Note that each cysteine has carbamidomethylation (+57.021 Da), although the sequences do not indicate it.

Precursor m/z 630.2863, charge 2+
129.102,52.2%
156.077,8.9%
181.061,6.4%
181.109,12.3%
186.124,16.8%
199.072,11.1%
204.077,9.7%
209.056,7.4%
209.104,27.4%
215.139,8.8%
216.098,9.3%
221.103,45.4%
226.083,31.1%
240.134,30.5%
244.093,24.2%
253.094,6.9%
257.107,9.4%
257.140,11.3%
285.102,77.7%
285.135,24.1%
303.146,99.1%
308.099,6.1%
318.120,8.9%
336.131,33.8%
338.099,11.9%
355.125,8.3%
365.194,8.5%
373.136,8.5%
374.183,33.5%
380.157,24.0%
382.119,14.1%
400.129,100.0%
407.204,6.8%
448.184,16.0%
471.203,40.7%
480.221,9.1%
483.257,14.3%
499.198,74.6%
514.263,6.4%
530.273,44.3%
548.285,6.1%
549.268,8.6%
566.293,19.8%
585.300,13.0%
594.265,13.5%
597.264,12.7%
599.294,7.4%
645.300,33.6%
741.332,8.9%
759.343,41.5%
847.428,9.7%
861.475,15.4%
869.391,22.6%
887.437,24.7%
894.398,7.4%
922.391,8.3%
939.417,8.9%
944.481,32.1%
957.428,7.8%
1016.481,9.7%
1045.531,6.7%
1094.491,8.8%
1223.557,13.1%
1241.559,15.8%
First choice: ENEKNN[+0.9840]GVAHF, very strong, 99%
Modified residues: deamidation on N6
Monoisotopic mass: 1258.5578 Da
Backbone bonds with an ion: 8 of 10
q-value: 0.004
Protein: Cytochrome b-c1 complex subunit 1, mitochondrial (ucr-1, P98080)
Observed mass: 1258.558 Da
Order taken from the database: E1-N2, G7-V8
Assigned peaks:
129.102,52.2% unknown
156.077,8.9% unknown
181.061,6.4% unknown
181.109,12.3% unknown
186.124,16.8% unknown
199.072,11.1% unknown
204.077,9.7% unknown
209.056,7.4% unknown
209.104,27.4% unknown
215.139,8.8% unknown
216.098,9.3% a2
221.103,45.4% unknown
226.083,31.1% b2-H2O
240.134,30.5% unknown
244.093,24.2% b2
253.094,6.9% unknown
257.107,9.4% unknown
257.140,11.3% unknown
285.102,77.7% unknown
285.135,24.1% y2-H2O
303.146,99.1% y2
308.099,6.1% unknown
318.120,8.9% unknown
336.131,33.8% unknown
338.099,11.9% unknown
355.125,8.3% b3-H2O
365.194,8.5% internal-GVAH
373.136,8.5% b3
374.183,33.5% y3
380.157,24.0% unknown
382.119,14.1% unknown
400.129,100.0% unknown
407.204,6.8% unknown
448.184,16.0% unknown
471.203,40.7% unknown
480.221,9.1% unknown
483.257,14.3% unknown
499.198,74.6% unknown
514.263,6.4% unknown
530.273,44.3% y5
548.285,6.1% unknown
549.268,8.6% unknown
566.293,19.8% unknown
585.300,13.0% unknown
594.265,13.5% unknown
597.264,12.7% b5-H2O
599.294,7.4% unknown
645.300,33.6% y6
741.332,8.9% unknown
759.343,41.5% y7
847.428,9.7% unknown
861.475,15.4% unknown
869.391,22.6% unknown
887.437,24.7% y8
894.398,7.4% unknown
922.391,8.3% unknown
939.417,8.9% b9-H2O
944.481,32.1% unknown
957.428,7.8% b9
1016.481,9.7% y9
1045.531,6.7% unknown
1094.491,8.8% b10
1223.557,13.1% unknown
1241.559,15.8% unknown

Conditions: Species of origin: Caenorhabditis elegans. Recorded for this sample: strain: syp-4::ha(ie29); gfp::cosa-1(meIs8); genotype: HA-tagged SYP-4, GFP-tagged COSA-1; material: meiotic nuclei from germline; time: young adult (48 hours after L1); medium: peptone-enriched nematode growth medium with E. coli OP50; treatment: bait: anti-HA antibody (SYP-4::HA); extract: anti-HA immunoprecipitation, in-gel digestion. Proteolysis: chymotrypsin.